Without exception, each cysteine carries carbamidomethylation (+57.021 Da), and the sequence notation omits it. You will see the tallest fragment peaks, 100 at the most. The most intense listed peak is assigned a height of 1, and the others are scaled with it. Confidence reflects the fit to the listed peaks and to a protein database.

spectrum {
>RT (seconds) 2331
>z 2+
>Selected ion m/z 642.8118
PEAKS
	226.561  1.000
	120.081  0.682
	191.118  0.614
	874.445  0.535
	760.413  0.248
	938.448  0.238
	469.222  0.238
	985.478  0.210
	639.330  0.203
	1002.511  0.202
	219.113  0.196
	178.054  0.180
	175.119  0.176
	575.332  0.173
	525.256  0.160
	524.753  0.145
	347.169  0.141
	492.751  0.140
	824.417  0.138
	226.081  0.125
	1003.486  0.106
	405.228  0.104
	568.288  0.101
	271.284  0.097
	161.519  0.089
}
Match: AFQNGQAVFM[Oxidation]R, 99%
Mods: oxidation on M10 | Calculated monoisotopic mass: 1283.6081 Da | Share of listed intensity explained: 54% | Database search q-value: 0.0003 | Protein: Carbohydrate ABC transporter substrate-binding protein, CUT1 family (SAMN02745226_00049, A0A1M7RR52) | Order not shown by the fragments: A1-F2, G5-Q6, F9-M10
Fragment assignments: 175.119 -> y1 | 469.222 -> y3 | 568.288 -> y4 | 639.330 -> y5 | 824.417 -> y7 | 938.448 -> y8 | 219.113 -> b2 | 347.169 -> b3 | 575.332 -> y5-CH4SO | 760.413 -> y7-CH4SO | 1002.511 -> y9-CH4SO | 191.118 -> a2 | 120.081 -> imm F

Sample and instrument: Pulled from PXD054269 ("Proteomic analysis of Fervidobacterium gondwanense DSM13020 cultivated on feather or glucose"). Source organism: Fervidobacterium gondwanense DSM 13020. Conditions of this sample: strain: DSM 13020; genome: CP126501. Digestion was done with trypsin. Acquisition was done on Orbitrap Exploris 480.